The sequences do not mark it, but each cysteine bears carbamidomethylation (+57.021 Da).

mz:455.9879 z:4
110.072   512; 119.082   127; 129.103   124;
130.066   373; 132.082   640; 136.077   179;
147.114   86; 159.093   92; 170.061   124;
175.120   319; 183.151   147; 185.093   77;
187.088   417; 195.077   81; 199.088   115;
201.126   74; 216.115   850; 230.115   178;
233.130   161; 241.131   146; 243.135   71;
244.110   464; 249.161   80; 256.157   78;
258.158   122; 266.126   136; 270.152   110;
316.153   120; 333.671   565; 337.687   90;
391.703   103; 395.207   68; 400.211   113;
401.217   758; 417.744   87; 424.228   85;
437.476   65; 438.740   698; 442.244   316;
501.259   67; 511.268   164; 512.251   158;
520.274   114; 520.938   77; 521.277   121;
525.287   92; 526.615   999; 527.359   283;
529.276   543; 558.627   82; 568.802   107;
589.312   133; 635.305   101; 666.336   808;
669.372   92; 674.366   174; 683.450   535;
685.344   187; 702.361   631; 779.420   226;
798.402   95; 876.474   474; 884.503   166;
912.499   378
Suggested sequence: GWTRPSPYPLHQPER (confident)
Molecular formula: C83H121N25O22; Calculated monoisotopic mass: 1819.9118 Da; Error: +5.9 ppm; Cleavages seen: 10 of 14; From protein: F-box only protein 42 (FBXO42, Q6P3S6); Position in protein: 191-205; Protein's organism: Homo sapiens; Stretches of unproven order: G1-W2, T3-R4, P5-S6, P13-E14
Fragment matches: 110.072 imm. H, 136.077 imm. Y, 159.093 imm. W, 175.120 y1, 185.093 int. PS, 216.115 a2, 244.110 b2, 258.158 int. TR, 266.126 int. HQ, 333.671 y5(2+), 391.703 b7(2+), 401.217 y3, 438.740 y7(2+), 442.244 int. TRPS, 501.259 b4, 511.268 y4-H2O, 512.251 y4-NH3, 520.274 y8(2+), 526.615 y13(3+), 529.276 y4, 568.802 y9(2+), 666.336 y5, 685.344 b6, 702.361 int. PLHQPE, 779.420 y6, 876.474 y7

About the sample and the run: Taxon: Homo sapiens. Dissociation method: HCD.